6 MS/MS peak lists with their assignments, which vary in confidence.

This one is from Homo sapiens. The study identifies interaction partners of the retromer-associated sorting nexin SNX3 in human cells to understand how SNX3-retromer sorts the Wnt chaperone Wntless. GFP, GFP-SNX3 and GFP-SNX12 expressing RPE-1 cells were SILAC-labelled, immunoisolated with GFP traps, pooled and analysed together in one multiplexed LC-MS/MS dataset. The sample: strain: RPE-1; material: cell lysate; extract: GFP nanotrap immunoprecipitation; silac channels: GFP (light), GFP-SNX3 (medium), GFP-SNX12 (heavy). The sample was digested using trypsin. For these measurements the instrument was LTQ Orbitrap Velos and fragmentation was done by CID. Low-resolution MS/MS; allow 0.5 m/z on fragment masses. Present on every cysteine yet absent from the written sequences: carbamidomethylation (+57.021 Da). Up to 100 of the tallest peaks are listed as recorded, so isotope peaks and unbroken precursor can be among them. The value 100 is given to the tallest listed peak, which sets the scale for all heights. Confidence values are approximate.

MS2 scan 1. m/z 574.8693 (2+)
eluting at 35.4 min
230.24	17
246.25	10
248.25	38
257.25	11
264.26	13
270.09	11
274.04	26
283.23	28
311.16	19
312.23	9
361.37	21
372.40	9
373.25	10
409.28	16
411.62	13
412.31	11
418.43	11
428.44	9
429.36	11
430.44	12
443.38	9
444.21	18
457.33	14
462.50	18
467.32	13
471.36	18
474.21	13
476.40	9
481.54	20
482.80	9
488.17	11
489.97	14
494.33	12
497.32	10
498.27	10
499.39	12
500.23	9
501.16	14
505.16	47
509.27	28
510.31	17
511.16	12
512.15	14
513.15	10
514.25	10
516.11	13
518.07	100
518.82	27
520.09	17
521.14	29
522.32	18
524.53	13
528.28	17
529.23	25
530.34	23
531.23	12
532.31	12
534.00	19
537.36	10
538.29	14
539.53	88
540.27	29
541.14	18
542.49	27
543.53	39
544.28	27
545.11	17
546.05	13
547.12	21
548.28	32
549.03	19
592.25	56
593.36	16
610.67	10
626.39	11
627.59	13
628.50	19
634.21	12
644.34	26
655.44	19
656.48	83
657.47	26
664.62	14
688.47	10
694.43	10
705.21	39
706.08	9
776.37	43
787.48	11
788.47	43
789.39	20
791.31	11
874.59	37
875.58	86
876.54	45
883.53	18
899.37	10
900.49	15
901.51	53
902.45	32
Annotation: 248.25 y2, 656.48 y6, 875.58 y8, 274.04 b2, 901.51 b8, 883.53 b8-H2O, 788.47 b7 or y7, 657.47 y6 13C, 876.54 y8 13C, 902.45 b8 13C
Proposed sequence: ICSK(+4.03)PVVLPK(+4.03) [confident]
Modifications: a SILAC label on K4 and a SILAC label on K10; Error: +0.2 ppm; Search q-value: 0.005; Measured neutral mass: 1147.724 Da; Order not shown by the fragments: I1-C2, S3-K4, P5-L8, P9-K10

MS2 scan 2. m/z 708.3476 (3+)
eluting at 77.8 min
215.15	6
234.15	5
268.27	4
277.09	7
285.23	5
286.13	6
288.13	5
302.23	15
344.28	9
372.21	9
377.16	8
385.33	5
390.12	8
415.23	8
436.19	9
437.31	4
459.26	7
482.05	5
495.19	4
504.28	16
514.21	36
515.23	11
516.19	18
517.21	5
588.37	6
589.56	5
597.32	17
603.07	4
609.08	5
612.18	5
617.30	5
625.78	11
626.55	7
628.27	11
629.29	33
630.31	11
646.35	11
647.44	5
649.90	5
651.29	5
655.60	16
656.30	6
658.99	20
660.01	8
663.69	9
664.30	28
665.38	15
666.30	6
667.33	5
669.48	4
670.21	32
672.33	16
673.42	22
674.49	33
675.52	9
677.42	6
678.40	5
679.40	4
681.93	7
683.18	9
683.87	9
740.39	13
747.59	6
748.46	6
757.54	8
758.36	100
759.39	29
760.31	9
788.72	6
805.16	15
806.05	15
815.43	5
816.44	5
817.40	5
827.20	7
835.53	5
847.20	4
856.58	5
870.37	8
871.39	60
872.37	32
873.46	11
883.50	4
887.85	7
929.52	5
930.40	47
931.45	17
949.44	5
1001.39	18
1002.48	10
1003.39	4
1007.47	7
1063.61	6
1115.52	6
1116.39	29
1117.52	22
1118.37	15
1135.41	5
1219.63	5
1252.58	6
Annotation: 286.13 y2, 385.33 y3, 514.21 y4, 629.29 y5, 758.36 y6, 871.39 y7, 436.19 y7^2, 1007.47 y8, 597.32 y10^2, 670.21 y17^3, 516.19 b4, 815.43 b7, 930.40 b8, 1001.39 b9, 1116.39 b10, 1252.58 b11, 683.18 b12^2, 805.16 b14^2, 740.39 y6-H2O, 674.49 b12-H2O^2, 504.28 y8^2 or y13^3, 515.23 y4 13C, 517.21 b4 13C, 630.31 y5 13C, 759.39 y6 13C, 872.37 y7 13C, 931.45 b8 13C, 1002.48 b9 13C, 1117.52 b10 13C
Proposed sequence: DAYR(+10.01)PTTDADK(+8.01)IEDEVTR(+10.01) [confident]
Modifications: a heavy SILAC label on R4, a heavy SILAC label on K11 and a heavy SILAC label on R18; Error: +1.7 ppm; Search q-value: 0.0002; Measured neutral mass: 2122.021 Da; Order not shown by the fragments: A2-R4, P5-T7, T17-R18

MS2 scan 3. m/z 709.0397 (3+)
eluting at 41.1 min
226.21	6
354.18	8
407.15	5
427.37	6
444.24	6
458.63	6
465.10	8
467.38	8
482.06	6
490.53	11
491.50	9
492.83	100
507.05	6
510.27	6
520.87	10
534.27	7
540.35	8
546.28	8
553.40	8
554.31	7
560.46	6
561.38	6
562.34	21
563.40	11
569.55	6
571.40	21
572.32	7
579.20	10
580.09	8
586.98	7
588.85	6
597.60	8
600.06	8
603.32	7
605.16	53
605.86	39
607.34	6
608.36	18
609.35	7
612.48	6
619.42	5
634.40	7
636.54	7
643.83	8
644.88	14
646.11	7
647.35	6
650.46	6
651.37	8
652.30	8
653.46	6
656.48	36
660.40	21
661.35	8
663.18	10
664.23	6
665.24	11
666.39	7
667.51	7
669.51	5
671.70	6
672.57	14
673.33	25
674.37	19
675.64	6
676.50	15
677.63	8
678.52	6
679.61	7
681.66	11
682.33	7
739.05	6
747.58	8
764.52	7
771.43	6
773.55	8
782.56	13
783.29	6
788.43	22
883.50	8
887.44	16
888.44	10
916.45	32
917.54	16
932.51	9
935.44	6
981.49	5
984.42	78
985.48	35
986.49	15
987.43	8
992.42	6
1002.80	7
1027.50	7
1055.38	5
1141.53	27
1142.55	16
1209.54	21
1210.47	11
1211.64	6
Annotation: 534.27 y4, 887.44 y7, 984.42 y8, 492.83 y8^2, 1209.54 y11, 605.16 y11^2, 660.40 b6, 788.43 b7, 916.45 b8, 1141.53 b11, 571.40 b11^2, 935.44 b17^2, 546.28 b5-NH3, 771.43 b7-NH3, 562.34 b11-H2O^2, 661.35 b6 13C, 888.44 y7 13C, 917.54 b8 13C, 985.48 y8 13C, 1142.55 b11 13C, 1210.47 y11 13C
Proposed sequence: K(+8.01)IGQQPQQPGAPPQQDYTK(+8.01) [confident]
Modifications: a heavy SILAC label on K1 and a heavy SILAC label on K19; Error: +1.8 ppm; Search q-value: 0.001; Measured neutral mass: 2124.097 Da; Order not shown by the fragments: K1-P6, P9-A11, P13-Q15, D16-Y17, T18-K19

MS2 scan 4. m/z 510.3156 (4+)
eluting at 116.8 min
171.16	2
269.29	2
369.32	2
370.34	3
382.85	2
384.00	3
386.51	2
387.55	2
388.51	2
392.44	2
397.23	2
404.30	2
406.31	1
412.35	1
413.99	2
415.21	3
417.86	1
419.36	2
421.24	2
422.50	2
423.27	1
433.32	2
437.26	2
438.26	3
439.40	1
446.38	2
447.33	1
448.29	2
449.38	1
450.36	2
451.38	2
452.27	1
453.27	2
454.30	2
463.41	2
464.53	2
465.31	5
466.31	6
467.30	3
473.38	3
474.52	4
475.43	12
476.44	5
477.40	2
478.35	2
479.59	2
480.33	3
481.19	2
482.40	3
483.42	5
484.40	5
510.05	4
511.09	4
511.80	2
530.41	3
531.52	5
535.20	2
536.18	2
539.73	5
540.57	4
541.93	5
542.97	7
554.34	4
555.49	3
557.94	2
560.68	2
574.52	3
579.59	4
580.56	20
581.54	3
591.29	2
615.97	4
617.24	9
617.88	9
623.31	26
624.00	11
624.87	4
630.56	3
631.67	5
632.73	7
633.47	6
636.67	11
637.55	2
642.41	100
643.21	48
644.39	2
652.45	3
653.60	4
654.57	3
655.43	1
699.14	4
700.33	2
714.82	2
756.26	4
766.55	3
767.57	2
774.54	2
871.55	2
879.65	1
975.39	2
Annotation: 554.34 y4, 653.60 y5, 766.55 y6, 699.14 y11^2, 415.21 b4, 580.56 b10^2 or y14^3, 617.88 y15-NH3^3 or y15-H2O^3, 642.41 b6 or y16^3
Proposed sequence: LGEDLNK(+4.03)WQALLVQIR(+6.02)K(+4.03) [confident]
Modifications: a SILAC label on K7, a heavy SILAC label on R16 and a SILAC label on K17; Error: +2.5 ppm; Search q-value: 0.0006; Measured neutral mass: 2037.233 Da; Order not shown by the fragments: L1-D4, L5-N6, K7-L11, Q14-K17

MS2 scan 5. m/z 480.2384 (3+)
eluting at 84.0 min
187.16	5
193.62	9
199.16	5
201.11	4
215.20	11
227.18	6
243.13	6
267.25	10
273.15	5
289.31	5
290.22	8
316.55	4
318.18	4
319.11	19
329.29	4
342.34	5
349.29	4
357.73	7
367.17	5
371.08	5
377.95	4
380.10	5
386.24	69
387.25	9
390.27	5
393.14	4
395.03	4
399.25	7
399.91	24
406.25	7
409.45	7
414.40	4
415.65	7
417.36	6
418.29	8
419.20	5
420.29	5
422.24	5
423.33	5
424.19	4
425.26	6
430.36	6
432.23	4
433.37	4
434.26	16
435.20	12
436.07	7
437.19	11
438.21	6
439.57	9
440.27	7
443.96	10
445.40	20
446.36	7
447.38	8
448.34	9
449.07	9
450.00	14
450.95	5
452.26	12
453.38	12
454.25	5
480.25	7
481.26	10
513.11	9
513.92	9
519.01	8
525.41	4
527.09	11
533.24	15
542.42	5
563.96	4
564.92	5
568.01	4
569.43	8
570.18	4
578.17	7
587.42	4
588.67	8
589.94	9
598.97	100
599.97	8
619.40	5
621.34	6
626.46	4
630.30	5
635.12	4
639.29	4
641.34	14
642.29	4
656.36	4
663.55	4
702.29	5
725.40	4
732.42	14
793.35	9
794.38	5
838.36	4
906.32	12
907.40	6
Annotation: 906.32 y10, 273.15 b3, 533.24 b5, 838.36 b8, 598.97 b13^2, 641.34 y8-NH3, 193.62 y4^2 or b4^2, 386.24 y4 or b4, 527.09 y11^2 or b11^2, 642.29 y8-NH3 13C
Proposed sequence: GQSIFFTGSAGSGGR(+10.01) [tentative]
Measured neutral mass: 1437.693 Da

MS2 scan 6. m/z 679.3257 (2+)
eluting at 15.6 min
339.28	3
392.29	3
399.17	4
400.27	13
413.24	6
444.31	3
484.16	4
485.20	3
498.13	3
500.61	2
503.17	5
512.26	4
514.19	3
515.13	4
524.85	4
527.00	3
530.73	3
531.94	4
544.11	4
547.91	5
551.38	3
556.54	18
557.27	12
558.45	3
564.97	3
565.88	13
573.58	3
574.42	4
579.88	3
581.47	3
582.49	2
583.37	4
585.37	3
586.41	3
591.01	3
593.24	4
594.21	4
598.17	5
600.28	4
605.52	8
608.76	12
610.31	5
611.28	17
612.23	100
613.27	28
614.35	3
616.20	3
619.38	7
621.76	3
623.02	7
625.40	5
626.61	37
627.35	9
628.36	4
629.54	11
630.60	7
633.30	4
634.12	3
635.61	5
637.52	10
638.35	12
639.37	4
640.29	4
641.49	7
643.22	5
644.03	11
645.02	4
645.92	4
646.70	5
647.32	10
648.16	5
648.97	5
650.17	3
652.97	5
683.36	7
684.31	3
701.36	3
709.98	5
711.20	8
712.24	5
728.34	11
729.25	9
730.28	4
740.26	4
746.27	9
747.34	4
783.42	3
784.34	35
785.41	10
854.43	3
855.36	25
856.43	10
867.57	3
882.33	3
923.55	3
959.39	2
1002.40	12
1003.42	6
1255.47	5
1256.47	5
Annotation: 400.27 y3, 515.13 y4, 612.23 y5, 683.36 y6, 784.34 y7, 855.36 y8, 1002.40 y9, 565.88 y10^2, 503.17 b4, 746.27 b7, 498.13 y4-NH3, 594.21 y5-H2O, 557.27 b5-NH3, 728.34 b7-H2O, 558.45 b5-NH3 13C, 613.27 y5 13C, 684.31 y6 13C, 747.34 b7 13C, 785.41 y7 13C, 856.43 y8 13C, 1003.42 y9 13C
Proposed sequence: INQM(+15.99)ATAPDSQR(+10.01) [confident]
Modifications: oxidation on M4 and a heavy SILAC label on R12; Error: +2.7 ppm; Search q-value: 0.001; Measured neutral mass: 1356.637 Da; Order not shown by the fragments: I1-N2, S10-R12